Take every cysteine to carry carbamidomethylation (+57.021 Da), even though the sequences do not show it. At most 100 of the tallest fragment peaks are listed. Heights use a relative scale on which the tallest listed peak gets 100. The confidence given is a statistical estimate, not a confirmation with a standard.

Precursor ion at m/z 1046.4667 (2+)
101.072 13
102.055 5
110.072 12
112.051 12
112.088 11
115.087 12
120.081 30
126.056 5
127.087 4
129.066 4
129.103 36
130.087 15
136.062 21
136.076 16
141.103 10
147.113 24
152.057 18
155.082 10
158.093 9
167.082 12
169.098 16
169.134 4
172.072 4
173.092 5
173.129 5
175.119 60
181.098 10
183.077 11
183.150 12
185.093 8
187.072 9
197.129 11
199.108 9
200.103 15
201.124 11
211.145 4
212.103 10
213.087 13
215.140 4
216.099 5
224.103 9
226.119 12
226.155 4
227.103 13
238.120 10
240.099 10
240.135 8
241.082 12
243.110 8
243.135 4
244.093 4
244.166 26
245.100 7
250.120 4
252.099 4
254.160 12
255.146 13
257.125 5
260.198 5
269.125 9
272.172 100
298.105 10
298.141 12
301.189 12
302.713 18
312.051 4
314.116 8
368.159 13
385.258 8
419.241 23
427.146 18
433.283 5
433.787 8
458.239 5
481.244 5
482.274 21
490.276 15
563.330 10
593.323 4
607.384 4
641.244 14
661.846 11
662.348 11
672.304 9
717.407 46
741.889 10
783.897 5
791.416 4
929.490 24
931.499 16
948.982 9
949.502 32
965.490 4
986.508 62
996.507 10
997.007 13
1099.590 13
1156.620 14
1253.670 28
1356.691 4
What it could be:
1. AQNGGPM[Oxidation]S[Phospho]PGLGPDGGLAFPR (99%)
Mods: oxidation on M7 and phosphorylation on S8 | Formula: C86H135N26O31PS | Share of listed intensity explained: 40% | Bonds covered: 11 of 20 | Order not shown by the fragments: A1-Q2, N3-S8, P13-D14, G15-L17
Fragment ions: imm Q (101.072) | imm R-NH3 (112.088) | imm F (120.081) | y1-NH3 (158.093) | y1 (175.119) | b2-NH3 (183.077) | b2 (200.103) | GGP internal (212.103) | y2-H2O (254.160) | y2-NH3 (255.146) | y2 (272.172) | y3 (419.241) | y4 (490.276) | y14-H3PO4(2+) (661.846) | y14-H3PO4(2+) isotope (662.348) | y7 (717.407) | y16-H3PO4(2+) (783.897) | y9 (929.490) | y10 (986.508) | y11 (1099.590) | y12 (1156.620) | y13 (1253.670)

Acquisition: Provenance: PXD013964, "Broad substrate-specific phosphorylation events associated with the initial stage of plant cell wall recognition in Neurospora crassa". The specimen is from Neurospora crassa. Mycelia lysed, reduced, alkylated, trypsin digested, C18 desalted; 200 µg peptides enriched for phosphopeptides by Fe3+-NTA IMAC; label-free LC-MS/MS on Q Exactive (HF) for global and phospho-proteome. Conditions of this sample: strain: FGSC 2489; genotype: wild type; medium: Vogel's salts, pre-grown on 2% sucrose; treatment: D-glucose; dose: 2 mM; time: 2 minute; extract: IMAC phosphopeptide enrichment.